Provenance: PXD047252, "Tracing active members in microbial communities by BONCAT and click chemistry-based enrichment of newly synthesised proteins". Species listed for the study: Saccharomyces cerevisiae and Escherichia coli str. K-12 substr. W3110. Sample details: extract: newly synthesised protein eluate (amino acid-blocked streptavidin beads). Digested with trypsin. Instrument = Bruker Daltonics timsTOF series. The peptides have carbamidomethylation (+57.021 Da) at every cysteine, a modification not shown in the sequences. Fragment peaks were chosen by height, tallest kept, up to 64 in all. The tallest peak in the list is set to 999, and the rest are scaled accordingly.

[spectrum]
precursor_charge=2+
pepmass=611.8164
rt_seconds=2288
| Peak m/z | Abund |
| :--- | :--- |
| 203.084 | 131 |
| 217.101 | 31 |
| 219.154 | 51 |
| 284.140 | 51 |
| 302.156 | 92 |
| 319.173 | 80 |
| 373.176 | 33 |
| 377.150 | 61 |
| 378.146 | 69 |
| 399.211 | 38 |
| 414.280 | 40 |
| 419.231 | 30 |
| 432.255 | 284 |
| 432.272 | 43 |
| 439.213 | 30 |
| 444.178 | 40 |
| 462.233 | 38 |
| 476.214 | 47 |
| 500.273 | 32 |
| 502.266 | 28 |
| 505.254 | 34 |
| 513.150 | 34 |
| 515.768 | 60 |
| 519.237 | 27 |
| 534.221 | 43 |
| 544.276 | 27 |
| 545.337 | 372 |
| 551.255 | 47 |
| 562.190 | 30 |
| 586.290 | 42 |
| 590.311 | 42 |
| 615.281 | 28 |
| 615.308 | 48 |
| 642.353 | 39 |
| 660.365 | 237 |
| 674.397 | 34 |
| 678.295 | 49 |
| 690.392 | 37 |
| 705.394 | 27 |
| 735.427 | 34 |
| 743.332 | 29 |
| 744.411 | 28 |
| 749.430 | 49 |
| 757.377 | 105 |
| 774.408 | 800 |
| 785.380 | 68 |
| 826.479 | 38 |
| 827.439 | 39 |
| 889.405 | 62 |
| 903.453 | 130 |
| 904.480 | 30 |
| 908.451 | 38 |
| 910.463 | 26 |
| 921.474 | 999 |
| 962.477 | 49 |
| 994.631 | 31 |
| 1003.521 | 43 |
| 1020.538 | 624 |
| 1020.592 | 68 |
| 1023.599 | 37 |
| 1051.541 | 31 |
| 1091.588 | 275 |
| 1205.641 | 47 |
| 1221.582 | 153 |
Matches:
1) MAVFNDILGSR (99%)
Mass error: +0.5 ppm | Explained intensity: 69% | Cleavages seen: 8 of 10 | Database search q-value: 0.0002 | Organism: Escherichia coli | Measured neutral mass: 1221.618 Da | Order not fixed by the main ion series: G9-R11
Annotation:
- 203.084: b2
- 284.140: b3-H2O
- 302.156: b3
- 319.173: y3
- 432.255: y4
- 476.214: int(VFND)
- 502.266: y9-NH3 2+
- 545.337: y5
- 642.353: y6-H2O
- 660.365: y6
- 678.295: b6
- 757.377: y7-NH3
- 774.408: y7
- 903.453: y8-H2O
- 921.474: y8
- 1003.521: y9-NH3
- 1020.538: y9
- 1091.588: y10